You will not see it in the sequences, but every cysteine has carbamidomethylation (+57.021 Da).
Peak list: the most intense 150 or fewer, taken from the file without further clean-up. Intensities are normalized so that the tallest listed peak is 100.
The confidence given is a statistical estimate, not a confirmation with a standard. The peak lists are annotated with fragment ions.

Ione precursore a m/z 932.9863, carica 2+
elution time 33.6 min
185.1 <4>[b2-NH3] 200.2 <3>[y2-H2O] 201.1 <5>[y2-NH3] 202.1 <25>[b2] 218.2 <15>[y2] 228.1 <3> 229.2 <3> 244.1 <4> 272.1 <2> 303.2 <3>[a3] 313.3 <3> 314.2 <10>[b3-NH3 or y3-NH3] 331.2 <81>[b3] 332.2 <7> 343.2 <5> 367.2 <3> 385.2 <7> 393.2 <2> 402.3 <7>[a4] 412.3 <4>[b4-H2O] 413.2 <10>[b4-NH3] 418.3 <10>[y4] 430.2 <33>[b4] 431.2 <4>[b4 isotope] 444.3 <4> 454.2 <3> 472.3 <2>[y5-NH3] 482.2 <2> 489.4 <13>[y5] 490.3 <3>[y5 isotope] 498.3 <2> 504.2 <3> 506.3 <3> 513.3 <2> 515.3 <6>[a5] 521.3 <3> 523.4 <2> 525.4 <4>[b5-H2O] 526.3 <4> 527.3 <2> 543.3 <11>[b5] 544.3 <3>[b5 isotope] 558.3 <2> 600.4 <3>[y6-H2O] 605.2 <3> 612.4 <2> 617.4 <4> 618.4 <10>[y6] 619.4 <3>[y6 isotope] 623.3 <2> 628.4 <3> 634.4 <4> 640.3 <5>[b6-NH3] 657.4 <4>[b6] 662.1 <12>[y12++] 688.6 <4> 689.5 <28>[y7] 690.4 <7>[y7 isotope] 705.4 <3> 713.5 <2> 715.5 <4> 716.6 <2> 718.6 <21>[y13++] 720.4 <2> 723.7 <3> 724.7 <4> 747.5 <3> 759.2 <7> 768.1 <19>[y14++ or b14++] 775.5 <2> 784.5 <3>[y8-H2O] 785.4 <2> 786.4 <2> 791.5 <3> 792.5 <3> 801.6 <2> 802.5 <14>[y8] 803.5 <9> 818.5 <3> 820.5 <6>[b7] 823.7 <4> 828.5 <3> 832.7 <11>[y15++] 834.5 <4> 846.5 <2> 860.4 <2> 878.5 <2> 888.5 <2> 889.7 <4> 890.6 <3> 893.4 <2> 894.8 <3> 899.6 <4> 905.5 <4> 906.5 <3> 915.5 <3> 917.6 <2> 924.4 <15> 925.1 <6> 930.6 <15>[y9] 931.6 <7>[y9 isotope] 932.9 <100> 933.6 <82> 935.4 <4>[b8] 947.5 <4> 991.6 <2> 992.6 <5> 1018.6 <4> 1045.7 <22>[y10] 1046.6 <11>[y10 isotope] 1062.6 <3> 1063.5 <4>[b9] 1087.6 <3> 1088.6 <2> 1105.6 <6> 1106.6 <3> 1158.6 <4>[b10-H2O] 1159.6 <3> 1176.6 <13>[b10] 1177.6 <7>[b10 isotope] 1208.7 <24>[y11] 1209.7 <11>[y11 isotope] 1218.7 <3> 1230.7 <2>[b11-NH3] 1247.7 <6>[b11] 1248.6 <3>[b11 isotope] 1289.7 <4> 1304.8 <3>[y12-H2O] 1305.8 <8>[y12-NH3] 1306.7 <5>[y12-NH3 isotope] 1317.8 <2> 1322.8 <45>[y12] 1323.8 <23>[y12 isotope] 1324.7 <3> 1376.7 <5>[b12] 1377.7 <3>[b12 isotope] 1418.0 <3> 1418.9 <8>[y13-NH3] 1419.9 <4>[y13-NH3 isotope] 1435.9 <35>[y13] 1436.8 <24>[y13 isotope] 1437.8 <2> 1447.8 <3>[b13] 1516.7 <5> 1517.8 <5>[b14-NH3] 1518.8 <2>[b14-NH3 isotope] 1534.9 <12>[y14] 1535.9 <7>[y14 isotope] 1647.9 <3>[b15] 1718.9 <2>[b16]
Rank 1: SNEVLNYDKIAEASLAK
Confidence: 0.99
Monoisotopic mass: 1863.9578 Da; Error: +0.1 ppm; Explained intensity: 62%; Backbone bonds with an ion: 14 of 16; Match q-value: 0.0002; Neutral mass: 1863.958 Da; Stretches of unproven order: S1-N2, S14-L15

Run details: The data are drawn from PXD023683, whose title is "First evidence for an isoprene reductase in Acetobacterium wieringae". The digest was prepared with trypsin. Instrument and fragmentation method: Orbitrap Fusion Lumos, HCD. Fragment tolerance: 0.5 m/z.